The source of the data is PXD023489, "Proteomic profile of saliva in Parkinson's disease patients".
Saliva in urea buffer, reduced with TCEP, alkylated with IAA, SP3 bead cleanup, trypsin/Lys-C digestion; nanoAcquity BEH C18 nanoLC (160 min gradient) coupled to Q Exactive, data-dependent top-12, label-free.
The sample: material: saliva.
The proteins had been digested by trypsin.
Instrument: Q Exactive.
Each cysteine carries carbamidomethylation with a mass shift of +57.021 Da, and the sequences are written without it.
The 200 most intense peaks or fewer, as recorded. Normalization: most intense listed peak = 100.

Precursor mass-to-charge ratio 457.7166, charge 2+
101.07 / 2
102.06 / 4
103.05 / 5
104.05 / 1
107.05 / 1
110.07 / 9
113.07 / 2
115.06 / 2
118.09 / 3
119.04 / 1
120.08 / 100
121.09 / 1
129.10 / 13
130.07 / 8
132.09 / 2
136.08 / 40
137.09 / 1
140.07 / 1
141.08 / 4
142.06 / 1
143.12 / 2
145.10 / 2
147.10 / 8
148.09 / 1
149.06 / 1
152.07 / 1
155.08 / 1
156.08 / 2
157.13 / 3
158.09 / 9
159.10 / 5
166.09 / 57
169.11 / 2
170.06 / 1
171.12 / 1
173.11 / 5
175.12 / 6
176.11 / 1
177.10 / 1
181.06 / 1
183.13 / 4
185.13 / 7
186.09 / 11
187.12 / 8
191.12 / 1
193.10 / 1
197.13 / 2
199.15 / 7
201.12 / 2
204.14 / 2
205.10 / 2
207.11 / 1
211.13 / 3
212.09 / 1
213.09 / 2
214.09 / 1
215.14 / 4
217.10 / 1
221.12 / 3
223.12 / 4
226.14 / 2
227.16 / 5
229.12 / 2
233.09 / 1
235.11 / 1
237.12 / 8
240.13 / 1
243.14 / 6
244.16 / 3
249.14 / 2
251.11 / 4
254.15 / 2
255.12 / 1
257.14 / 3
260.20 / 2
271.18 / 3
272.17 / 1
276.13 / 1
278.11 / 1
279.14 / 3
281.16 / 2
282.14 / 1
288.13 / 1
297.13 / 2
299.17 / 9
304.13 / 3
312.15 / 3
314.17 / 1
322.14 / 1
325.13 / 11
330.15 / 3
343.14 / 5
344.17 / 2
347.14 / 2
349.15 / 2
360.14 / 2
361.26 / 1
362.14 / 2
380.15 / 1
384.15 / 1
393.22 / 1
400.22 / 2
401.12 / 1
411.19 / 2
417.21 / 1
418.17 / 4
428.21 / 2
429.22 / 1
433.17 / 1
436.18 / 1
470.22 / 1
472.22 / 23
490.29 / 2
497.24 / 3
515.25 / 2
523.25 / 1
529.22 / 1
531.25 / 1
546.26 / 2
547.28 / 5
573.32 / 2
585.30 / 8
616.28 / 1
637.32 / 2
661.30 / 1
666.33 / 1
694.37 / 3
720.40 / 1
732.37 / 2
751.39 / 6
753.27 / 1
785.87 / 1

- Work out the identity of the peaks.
  y1+ at 166.09; y2+ at 237.12; b2+ at 186.09; b3+ at 299.17; b4+ at 428.21; b5+ at 515.25; b3-H2O+ at 281.16; b3-NH3+ at 282.14; b4-NH3+ at 411.19; b5-H2O+ at 497.24; a2+ at 158.09; a3+ at 271.18; a4+ at 400.22; internal YA-CO at 207.11; internal LE-CO at 215.14; internal YA at 235.11; internal LE at 243.14; internal SYA-H2O at 304.13; internal ALE at 314.17; internal SYA at 322.14; internal ESY-H2O at 362.14; internal ESY at 380.15; Imm-E at 102.06; Imm-F at 120.08; Imm-Y at 136.08; b4+ 13C at 429.22

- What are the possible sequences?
  * NALESYAF (98%)